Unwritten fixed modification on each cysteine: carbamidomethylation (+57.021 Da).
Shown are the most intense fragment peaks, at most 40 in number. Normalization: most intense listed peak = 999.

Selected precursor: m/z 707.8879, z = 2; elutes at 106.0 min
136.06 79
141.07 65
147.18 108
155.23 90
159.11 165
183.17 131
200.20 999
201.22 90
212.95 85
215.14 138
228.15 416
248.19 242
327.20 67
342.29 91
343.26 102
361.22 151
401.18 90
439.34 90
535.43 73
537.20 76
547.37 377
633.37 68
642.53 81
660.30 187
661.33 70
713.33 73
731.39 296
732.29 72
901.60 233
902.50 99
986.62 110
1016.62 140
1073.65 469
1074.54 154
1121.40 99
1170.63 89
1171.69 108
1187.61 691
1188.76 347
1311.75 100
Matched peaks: y1 at 147.18, y2 at 248.19, y3 at 361.22, y4 at 547.37, y5 at 660.30, y6 at 731.39, y8 at 901.60, y9 at 1016.62, y10 at 1073.65, y10 2+ at 537.20, y11 at 1187.61, b2 at 228.15, b3 at 342.29, y3-H2O at 343.26, y6-H2O at 713.33, y11-NH3 at 1170.63, a2 at 200.20, immonium W at 159.11, y5 M+1 at 661.33, y6 M+1 at 732.29, y8 M+1 at 902.50, y10 M+1 at 1074.54, y11 M+1 at 1188.76
Peptide candidates:
  NLNGDGLAIWLTK: high
Mods: none
Calculated monoisotopic mass: 1413.7616 Da
Explained intensity: 78%
Observed mass: 1413.761 Da
Residues the ladder does not order: N1-L2, G6-L7

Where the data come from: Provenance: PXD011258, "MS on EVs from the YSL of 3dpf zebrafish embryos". The sample was obtained from Danio rerio. The sample: material: extracellular vesicles. Digest: trypsin. Instrument: LTQ Orbitrap, HCD. Fragment m/z values are accurate only to about 0.5.